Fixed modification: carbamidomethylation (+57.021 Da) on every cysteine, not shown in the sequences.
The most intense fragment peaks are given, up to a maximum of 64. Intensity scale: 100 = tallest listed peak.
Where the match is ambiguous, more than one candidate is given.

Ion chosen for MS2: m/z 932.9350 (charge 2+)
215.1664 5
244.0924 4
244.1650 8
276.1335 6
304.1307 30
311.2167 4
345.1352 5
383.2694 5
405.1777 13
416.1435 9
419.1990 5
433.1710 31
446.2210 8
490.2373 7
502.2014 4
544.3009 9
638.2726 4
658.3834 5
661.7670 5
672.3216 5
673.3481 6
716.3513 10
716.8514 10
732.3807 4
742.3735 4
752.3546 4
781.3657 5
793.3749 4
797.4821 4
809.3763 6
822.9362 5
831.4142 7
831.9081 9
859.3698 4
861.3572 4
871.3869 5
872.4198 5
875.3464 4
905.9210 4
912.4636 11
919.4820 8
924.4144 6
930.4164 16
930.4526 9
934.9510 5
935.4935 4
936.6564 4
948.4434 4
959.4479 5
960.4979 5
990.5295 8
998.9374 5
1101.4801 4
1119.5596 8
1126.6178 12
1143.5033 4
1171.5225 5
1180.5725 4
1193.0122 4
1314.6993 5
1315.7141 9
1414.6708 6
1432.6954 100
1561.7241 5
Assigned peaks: 244.1650 y2 +PK | 544.3009 y5 +NSV | 919.4820 y8 +FDI | 990.5295 y9 +A | 1119.5596 y10 +E | 1432.6954 y13 +PSE | 716.8514 y13^2 | 1561.7241 y14 +E | 781.3657 y14^2 | 304.1307 b2 +[+26.0157]-NY | 433.1710 b3 +E | 875.3464 b7 | 1414.6708 y13-H2O | 416.1435 b3-NH3 | 276.1335 a2 | 405.1777 a3 | 924.4144 p-NH3^2
Interpretation: [+26.0157]-NYEPSEEAFDINSVPK
Estimated probability: 40%
Could also be: other (confidence 60%)

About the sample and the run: Sample species: Arabidopsis thaliana. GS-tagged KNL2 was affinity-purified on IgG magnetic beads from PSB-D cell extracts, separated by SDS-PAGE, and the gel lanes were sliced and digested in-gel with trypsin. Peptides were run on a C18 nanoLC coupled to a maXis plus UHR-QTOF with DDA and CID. Conditions of this sample: extract: IgG bead affinity purification, in-gel tryptic digest. Peptides were produced with trypsin as the protease. The instrument in this experiment was maXis.